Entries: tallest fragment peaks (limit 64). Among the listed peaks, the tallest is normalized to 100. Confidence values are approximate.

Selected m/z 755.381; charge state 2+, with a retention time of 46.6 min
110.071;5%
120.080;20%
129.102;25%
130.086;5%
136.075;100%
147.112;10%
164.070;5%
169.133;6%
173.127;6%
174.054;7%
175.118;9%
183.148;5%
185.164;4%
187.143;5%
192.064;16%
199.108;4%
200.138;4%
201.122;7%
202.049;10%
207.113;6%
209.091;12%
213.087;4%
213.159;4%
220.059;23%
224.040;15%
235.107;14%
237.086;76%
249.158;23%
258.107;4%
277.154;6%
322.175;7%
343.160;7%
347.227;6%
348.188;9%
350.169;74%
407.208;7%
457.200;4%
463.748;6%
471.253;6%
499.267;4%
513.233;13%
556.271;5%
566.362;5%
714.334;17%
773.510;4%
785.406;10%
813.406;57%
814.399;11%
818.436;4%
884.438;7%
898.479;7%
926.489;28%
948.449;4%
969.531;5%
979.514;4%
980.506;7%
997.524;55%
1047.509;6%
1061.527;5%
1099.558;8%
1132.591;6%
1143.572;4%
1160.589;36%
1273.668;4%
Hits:
1. KENVGGEVIAYIW[Dioxidation] [strong, 90%]
Modified residues: dioxidation on W13
Theoretical neutral mass: 1508.7511 Da
Share of listed intensity explained: 67%
Residues whose order the peaks leave open: K1-V4, G5-E7
Ions assigned: 136.08 = imm. Y | 185.16 = VI-CO internal | 207.11 = AY-CO internal | 213.16 = VI internal | 235.11 = AY internal | 237.09 = y1 | 249.16 = YI-CO internal | 277.15 = YI internal | 343.16 = ENV internal | 348.19 = IAY internal | 350.17 = y2 | 407.21 = b8++ | 463.75 = b9++ | 471.25 = b4 | 499.27 = b10++ | 513.23 = y3 | 714.33 = b7 | 785.41 = a8 | 813.41 = b8 | 926.49 = b9 | 969.53 = a10 | 979.51 = b10-H2O | 980.51 = b10-NH3 | 997.52 = b10 | 1132.59 = a11 | 1143.57 = b11-NH3 | 1160.59 = b11 | 1273.67 = b12

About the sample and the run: Digestion was done with trypsin. Peptides were fragmented with HCD and the spectra were recorded on Orbitrap Exploris 480.